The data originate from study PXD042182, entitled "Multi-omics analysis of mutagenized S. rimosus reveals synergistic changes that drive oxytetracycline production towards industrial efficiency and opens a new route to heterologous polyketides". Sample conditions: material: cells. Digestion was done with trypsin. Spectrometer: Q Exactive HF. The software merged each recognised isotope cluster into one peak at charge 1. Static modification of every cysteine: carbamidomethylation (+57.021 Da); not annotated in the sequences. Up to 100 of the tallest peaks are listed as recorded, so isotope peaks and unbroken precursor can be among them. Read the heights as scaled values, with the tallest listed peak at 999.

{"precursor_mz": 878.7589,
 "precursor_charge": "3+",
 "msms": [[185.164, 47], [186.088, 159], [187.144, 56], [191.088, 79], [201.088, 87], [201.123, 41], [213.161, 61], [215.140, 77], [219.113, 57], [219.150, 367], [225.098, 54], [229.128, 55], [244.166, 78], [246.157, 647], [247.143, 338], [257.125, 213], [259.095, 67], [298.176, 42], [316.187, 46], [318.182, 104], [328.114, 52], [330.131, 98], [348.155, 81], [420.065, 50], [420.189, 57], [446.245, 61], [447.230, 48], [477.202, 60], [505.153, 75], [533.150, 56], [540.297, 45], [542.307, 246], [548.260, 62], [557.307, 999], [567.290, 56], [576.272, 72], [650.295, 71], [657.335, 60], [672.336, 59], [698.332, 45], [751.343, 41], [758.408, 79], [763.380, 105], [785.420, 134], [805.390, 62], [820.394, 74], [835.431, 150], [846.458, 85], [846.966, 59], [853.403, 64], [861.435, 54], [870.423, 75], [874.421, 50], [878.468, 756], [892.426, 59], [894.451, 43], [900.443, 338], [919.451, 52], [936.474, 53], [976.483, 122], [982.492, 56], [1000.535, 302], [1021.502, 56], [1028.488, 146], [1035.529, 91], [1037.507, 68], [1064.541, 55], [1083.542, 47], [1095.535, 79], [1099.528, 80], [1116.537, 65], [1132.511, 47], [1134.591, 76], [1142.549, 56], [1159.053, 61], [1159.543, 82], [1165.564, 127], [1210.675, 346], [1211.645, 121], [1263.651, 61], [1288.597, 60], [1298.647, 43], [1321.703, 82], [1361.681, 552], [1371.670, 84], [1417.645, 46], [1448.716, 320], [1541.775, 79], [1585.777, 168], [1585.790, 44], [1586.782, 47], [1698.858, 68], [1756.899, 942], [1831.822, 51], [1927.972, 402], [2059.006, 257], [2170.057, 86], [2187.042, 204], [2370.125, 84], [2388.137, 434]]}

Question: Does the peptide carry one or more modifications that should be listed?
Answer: No, there is none to report.

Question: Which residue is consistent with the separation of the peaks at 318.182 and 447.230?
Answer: The step is 129.048; glutamate (E) has residue mass 129.043 and matches it.

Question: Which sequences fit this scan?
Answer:
* VFAEEMGATLHSPVAGHDIDPVDAR (99%)

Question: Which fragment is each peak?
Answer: 246.157 -> y2; 557.307 -> y5; 672.336 -> y6; 785.420 -> y7; 900.443 -> y8; 1037.507 -> y9; 1165.564 -> y11; 1361.681 -> y13; 1448.716 -> y14; 1585.777 -> y15; 1698.858 -> y16; 1927.972 -> y19; 2059.006 -> y20; 1159.053 -> y22 2+; 2388.137 -> y23; 247.143 -> b2; 318.182 -> b3; 447.230 -> b4; 576.272 -> b5; 229.128 -> y2-NH3; 1021.502 -> y20-NH3 2+; 2170.057 -> y21-H2O; 2370.125 -> y23-H2O; 219.150 -> a2; 187.144 -> int(TL-CO); 201.088 -> int(AE); 215.140 -> int(TL); 219.113 -> int(FA); 225.098 -> int(HS); 259.095 -> int(EE); 330.131 -> int(AEE); 348.155 -> int(FAE); 477.202 -> int(FAEE); 1586.782 -> y15 13C